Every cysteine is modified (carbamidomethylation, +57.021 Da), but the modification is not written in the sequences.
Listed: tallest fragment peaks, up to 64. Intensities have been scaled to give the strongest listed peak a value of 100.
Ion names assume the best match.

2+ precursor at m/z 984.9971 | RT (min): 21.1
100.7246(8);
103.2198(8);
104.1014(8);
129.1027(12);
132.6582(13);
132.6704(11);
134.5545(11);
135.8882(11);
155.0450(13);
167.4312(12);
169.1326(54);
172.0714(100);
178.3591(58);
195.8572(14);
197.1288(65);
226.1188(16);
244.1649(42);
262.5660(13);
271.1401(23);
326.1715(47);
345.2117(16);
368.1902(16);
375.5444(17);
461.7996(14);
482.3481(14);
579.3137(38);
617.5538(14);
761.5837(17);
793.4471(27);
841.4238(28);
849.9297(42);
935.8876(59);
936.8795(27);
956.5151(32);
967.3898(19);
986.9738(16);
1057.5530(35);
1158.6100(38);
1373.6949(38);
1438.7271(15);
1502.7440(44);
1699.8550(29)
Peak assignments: y2 +PK 244.1649 | y3 +T 345.2117 | y5 +SF 579.3137 | y7 +TI 793.4471 | y8 +Y 956.5151 | y9 +T 1057.5530 | y10 +T 1158.6100 | y12 +SQ 1373.6949 | y13 +E 1502.7440 | y15(2+) +PV 849.9297 | b2 +GN 172.0714 | b3 +V 271.1401 | b4 +P 368.1902 | y1-H2O 129.1027 | y15-NH3(2+) 841.4238 | b2-NH3 155.0450 | int(VP-CO) 169.1326 | int(VP) 197.1288 | int(PVE) 326.1715
Likeliest peptide: GNVPVESQTTYTISFTPK
ID confidence: 99%
Mods: none; Molecular formula: C88H137N21O30; Precursor mass error: -2.2 ppm; Explained intensity: 63%; Source protein: Stabilizer of axonemal microtubules 1 (SAXO1, Q8IYX7); Residues: 398-415; Taxon: Homo sapiens; Observed mass: 1967.980 Da

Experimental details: Sampled organism(s): Homo sapiens. Recorded for this sample: material: sperm; extract: acid-extracted protamines, gel bands of protamine 1 and 2. Proteolytic enzyme: trypsin. What were the spectra measured on? Orbitrap Fusion Lumos.